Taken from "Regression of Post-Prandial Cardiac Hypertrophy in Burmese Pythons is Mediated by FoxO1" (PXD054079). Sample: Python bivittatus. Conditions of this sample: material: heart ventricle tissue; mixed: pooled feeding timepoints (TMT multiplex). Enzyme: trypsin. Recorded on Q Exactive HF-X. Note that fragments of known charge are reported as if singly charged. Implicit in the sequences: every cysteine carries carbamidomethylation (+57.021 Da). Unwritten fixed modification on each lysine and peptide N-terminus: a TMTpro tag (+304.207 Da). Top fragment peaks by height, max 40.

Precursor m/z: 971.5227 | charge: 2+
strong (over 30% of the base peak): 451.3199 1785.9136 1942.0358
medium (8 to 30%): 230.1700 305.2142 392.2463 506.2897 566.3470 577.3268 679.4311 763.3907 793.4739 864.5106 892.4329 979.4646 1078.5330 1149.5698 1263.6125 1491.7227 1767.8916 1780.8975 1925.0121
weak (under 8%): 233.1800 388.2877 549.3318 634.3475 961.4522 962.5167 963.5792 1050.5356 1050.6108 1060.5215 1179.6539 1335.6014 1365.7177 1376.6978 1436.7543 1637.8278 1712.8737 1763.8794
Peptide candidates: {"SNAGEESVANLDK": "99%"}
Calculated monoisotopic mass: 1941.0300 Da | Error: +0.4 ppm | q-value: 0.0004 | Source protein: Succinate dehydrogenase [ubiquinone] flavoprotein subunit, mitochondrial (LOC103055336, A0A9F2RA87) | Position in protein: 261-273 | Taxon: Python bivittatus
Annotation: 305.2142 (whole tag) | 392.2463 (b1) | 451.3199 (y1) | 506.2897 (b2) | 549.3318 (a3) | 566.3470 (y2) | 577.3268 (b3) | 634.3475 (b4) | 679.4311 (y3) | 763.3907 (b5) | 793.4739 (y4) | 864.5106 (y5) | 892.4329 (b6) | 961.4522 (b7-H2O) | 962.5167 (p-H2O(2+)) | 963.5792 (y6) | 979.4646 (b7) | 1050.5356 (a8) | 1050.6108 (y7) | 1060.5215 (b8-H2O) | 1078.5330 (b8) | 1149.5698 (b9) | 1179.6539 (y8) | 1263.6125 (b10) | 1365.7177 (y10) | 1376.6978 (b11) | 1436.7543 (y11) | 1491.7227 (b12) | 1942.0358 (p)